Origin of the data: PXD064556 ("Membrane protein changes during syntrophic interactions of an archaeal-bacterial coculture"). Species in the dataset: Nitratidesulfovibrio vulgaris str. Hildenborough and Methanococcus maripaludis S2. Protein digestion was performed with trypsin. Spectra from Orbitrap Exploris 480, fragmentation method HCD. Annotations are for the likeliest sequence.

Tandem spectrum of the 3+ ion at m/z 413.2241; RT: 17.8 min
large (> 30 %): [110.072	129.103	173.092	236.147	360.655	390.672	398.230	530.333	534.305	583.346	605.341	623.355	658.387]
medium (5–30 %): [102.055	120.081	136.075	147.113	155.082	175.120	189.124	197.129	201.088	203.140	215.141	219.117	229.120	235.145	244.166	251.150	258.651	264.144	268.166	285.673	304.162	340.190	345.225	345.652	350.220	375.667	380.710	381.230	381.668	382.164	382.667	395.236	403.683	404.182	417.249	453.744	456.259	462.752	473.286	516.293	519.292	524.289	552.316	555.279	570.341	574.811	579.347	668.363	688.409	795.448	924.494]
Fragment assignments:
imm(E) 102.055
imm(H) 110.072
a2 173.092
y1 175.120
b2 201.088
y2 304.162
y6²⁺ 398.230
y3 417.249
y7-H2O²⁺ 453.744
y7²⁺ 462.752
y8²⁺ 519.292
y4 530.333
y9-H2O²⁺ 574.811
y5 658.387
y6 795.448
y7 924.494
Putative peptide: AEIEHQLLER
Chance of being right: 50%
Could also be: AELEHQLLER - 50%
Leucine and isoleucine cannot be told apart here.
Measured neutral mass: 1236.650 Da